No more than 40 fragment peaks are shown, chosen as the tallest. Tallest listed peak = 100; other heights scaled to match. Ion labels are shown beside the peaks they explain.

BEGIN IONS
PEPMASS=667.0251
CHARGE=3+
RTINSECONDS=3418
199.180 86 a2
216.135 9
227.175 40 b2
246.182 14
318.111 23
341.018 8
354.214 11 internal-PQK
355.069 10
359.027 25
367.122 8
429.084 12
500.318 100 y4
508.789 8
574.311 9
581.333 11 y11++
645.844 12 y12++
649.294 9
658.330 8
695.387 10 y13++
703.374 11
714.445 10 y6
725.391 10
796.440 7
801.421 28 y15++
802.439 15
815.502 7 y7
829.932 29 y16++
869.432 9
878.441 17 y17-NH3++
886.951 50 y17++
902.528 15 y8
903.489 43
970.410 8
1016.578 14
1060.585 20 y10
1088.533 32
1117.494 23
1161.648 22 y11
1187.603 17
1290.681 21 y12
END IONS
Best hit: LLNGPDVETGTSTTIPQKK
Match confidence: 0.99
PTMs: none; Molecular formula: C86H147N23O31; Precursor mass error: -4.9 ppm; Bonds covered: 11 of 18; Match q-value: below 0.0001

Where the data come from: The sample comes from Cricetulus griseus. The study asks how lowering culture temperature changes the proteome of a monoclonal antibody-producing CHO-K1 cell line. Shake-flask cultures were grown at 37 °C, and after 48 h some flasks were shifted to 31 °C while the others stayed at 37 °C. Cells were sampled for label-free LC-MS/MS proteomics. Sample details: strain: CHO-K1 (monoclonal antibody producing); material: cells; medium: SFM-II; treatment: temperature shift to 31 °C. The peptides result from digestion with trypsin. The fragmentation method was HCD, and the measurements were made on Orbitrap Eclipse.